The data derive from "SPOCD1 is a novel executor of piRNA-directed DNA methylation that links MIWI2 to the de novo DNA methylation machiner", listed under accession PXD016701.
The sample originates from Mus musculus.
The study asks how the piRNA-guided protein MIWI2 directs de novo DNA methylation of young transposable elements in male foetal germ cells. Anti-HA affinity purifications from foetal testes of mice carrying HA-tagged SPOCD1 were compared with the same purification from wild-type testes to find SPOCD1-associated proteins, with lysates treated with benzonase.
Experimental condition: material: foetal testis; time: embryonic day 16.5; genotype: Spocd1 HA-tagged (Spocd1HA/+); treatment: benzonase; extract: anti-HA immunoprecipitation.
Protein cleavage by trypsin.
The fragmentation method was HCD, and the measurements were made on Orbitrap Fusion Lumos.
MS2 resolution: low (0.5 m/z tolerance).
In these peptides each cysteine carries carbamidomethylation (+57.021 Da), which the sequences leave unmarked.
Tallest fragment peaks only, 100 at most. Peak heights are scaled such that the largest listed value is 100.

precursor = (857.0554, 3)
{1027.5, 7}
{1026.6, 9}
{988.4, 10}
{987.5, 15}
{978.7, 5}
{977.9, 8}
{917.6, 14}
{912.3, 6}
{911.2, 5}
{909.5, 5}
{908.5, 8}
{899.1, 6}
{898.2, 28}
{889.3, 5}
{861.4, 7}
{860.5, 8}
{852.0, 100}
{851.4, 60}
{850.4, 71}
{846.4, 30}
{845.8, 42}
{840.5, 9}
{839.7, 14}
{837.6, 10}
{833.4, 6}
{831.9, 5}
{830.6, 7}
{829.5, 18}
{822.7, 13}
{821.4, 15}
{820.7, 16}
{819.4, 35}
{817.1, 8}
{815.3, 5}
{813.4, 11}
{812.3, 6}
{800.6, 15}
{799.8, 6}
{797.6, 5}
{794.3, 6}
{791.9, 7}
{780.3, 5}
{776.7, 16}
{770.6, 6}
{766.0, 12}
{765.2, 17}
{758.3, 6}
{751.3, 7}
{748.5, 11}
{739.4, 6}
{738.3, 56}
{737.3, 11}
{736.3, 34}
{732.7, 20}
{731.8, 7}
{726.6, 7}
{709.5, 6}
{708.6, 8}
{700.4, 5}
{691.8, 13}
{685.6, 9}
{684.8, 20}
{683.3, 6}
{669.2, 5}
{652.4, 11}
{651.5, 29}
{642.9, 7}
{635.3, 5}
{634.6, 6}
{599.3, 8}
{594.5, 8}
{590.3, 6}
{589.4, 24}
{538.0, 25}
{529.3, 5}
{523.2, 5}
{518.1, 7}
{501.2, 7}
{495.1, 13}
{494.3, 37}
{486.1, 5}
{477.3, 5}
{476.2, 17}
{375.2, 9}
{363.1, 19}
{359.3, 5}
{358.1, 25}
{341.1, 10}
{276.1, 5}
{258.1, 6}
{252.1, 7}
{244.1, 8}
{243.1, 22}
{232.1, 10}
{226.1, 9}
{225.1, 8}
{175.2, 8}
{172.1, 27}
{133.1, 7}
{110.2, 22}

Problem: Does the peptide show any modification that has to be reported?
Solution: None to report.

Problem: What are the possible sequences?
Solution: NGADCPCHQLDNLSHNFLIMGR [very strong]

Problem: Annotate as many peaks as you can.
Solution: y7 = 850.4, y18^3 = 738.3, y8^2 = 494.3, y21^3 = 819.4, y6 = 736.3, y11^2 = 651.5, y15^2 = 898.2, b2 = 172.1, y9^2 = 538.0, b4 = 358.1, y5 = 589.4, immonium H = 110.2, b3 = 243.1, y3 = 363.1, y14^2 = 829.5, y4 = 476.2, y19^3 = 776.7, y8 = 987.5, b16^2 = 917.6, b12^2 = 691.8, y6 M+1 = 737.3, b13^2 = 748.5, y8 M+1 = 988.4, y2 = 232.1, y17^2 = 1026.6, b3-NH3 = 226.1, b15^2 = 860.5, y10^2 = 594.5, b3-H2O = 225.1, y1 = 175.2, y16^2 = 977.9, b14^2 = 791.9, b5 = 518.1, b5-NH3 = 501.2, b8 = 912.3, y5 M+1 = 590.3, y7-NH3 = 833.4, y4 M+1 = 477.3, b4 M+1 = 359.3